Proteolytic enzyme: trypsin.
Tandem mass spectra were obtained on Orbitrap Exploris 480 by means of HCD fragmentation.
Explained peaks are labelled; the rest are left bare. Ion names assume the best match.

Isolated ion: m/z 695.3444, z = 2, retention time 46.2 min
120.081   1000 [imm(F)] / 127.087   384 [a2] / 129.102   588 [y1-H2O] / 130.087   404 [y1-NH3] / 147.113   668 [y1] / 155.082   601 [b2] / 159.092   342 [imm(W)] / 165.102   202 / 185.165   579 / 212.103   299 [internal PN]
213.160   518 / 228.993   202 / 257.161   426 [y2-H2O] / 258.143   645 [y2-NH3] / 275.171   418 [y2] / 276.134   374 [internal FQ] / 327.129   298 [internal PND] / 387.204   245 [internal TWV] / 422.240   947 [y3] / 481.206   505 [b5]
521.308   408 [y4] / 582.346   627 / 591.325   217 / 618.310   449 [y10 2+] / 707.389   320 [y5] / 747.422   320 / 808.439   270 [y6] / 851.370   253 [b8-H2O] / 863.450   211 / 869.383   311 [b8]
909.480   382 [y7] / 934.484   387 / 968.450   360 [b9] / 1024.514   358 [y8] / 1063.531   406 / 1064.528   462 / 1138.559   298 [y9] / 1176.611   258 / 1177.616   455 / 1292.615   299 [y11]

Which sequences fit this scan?
PGPNDTTWVFQK (prob. 0.99)

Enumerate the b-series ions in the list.
b2, b5, b8 and b9.

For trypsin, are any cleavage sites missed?
No site was missed.

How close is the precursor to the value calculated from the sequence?
The calculated value is m/z 695.3435, and the resulting error is +1.3 ppm.